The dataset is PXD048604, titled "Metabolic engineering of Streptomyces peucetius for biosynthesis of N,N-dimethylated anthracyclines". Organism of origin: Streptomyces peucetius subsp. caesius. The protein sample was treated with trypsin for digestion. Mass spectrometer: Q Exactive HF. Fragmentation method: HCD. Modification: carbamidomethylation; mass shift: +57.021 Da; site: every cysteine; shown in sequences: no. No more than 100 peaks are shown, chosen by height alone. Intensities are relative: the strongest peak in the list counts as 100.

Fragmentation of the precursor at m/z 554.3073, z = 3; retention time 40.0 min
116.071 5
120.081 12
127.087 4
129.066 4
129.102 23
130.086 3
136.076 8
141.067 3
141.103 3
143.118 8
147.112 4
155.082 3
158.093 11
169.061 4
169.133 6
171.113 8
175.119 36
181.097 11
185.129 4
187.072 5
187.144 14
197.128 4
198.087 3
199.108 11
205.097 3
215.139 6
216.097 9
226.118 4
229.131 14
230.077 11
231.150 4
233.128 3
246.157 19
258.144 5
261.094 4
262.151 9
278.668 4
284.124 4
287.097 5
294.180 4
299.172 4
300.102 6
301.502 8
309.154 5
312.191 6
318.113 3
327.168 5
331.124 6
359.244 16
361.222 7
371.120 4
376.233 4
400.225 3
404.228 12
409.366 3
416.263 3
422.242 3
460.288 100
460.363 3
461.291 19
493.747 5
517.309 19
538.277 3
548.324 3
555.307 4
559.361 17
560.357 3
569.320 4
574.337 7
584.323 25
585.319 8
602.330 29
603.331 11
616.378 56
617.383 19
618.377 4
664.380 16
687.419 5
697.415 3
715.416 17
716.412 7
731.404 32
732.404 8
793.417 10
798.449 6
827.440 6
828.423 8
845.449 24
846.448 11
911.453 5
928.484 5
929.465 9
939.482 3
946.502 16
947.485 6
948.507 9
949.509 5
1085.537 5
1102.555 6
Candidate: KFGAPTITNDGVTIAR (prob. 99%)
Modified residues: none; Formula: C73H121N21O23; Precursor error: +3.4 ppm; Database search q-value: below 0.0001; From protein: Chaperonin GroEL (groL, A0ABY6IDB0); Residues: 42-57
Matched peaks:
120.08,imm F
129.07,internal GA
158.09,y1-NH3
171.11,internal PT-CO
175.12,y1
181.10,internal PT-H2O
185.13,internal IA
187.14,internal TI-CO
197.13,internal TI-H2O
198.09,internal TN-H2O
199.11,internal PT
205.10,internal FG
215.14,internal TI
216.10,internal TN
226.12,internal GAP
229.13,y2-NH3
230.08,internal ND
246.16,y2
258.14,internal GVT
287.10,internal NDG
294.18,internal PTI-H2O
312.19,internal PTI
327.17,internal GAPT
331.12,internal TND
359.24,y3
376.23,a4
400.23,b8-NH3++
404.23,b4
460.29,y4
461.29,y4 isotope
559.36,y5
574.34,a6
584.32,b6-H2O
602.33,b6
603.33,b6 isotope
616.38,y6
617.38,y6 isotope
687.42,a7
715.42,b7
731.40,y7
732.40,y7 isotope
798.45,b8-H2O
827.44,y8-H2O
828.42,y8-NH3
845.45,y8
846.45,y8 isotope
928.48,y9-H2O
929.47,y9-NH3
946.50,y9
1085.54,b11-NH3
1102.56,b11